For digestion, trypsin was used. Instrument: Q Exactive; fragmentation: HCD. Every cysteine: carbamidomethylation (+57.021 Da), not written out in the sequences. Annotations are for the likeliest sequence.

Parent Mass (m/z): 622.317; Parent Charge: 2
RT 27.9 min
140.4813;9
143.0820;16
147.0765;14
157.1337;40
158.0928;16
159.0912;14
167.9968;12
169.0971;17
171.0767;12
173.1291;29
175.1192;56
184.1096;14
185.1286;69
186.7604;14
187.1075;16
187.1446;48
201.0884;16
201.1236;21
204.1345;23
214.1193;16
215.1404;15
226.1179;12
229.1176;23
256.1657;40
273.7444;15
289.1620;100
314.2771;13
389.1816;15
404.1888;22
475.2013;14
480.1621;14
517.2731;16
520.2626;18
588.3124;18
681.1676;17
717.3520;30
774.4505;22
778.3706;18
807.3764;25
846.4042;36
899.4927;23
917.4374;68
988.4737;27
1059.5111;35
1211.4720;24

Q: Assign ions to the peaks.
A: y3+ (289.1620), b2+ (185.1286), y9+ (917.4374), y1+ (175.1192), b3+ (256.1657), a2+ (157.1337), y8+ (846.4042), y11+ (1059.5111), y7+ (717.3520), y10+ (988.4737), internal-ID (229.1176), y4+ (404.1888), internal-ID-CO (201.1236), y6+ (588.3124), internal-AA (143.0820), internal-AE (201.0884), internal-AAA (214.1193), y5+ (517.2731), y1-NH3+ (158.0928)

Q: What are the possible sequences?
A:
1. IAAAAEEAIDGGR (near certain)

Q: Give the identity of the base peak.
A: It is y3+ at m/z 289.1620: the last 3 residues (GGR), charge 1+.